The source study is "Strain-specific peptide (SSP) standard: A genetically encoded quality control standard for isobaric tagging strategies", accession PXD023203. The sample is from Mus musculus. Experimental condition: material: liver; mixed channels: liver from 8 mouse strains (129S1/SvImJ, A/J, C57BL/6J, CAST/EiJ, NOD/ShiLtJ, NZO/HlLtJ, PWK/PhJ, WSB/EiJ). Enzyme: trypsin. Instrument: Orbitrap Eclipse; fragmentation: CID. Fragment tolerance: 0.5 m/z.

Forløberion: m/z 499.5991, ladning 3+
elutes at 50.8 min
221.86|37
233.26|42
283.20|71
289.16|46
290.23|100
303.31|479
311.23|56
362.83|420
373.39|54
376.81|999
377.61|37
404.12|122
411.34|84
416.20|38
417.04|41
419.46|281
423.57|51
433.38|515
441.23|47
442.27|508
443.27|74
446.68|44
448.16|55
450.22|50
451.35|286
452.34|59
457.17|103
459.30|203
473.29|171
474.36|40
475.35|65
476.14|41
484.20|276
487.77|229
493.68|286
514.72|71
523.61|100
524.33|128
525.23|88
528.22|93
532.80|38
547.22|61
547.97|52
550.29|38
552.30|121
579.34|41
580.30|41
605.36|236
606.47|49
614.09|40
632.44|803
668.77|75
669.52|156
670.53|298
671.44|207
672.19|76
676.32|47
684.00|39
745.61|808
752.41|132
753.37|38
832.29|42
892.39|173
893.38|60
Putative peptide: [TMTpro]-HYFIEVNS[Formyl]R - 0.85; else other - 0.15
Chemical formula: C62[13C]7H102N16[15N]2O19
Monoisotopic mass: 1495.7744 Da
Mass error: +0.7 ppm
Cleavages seen: 6 of 8
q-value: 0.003
Interpreted peaks: y2 at 290.23 | b2++ at 303.31 | y6++ at 373.39 | b3++ at 376.81 | y3 at 404.12 | b4++ at 433.38 | b1 at 442.27 | b1 isotope at 443.27 | prec-H2O+++ at 493.68 | y8++ at 528.22 | b2 at 605.36 | b2 isotope at 606.47 | y5 at 632.44 | y6 at 745.61 | b3 at 752.41 | b3 isotope at 753.37 | y7 at 892.39 | y7 isotope at 893.38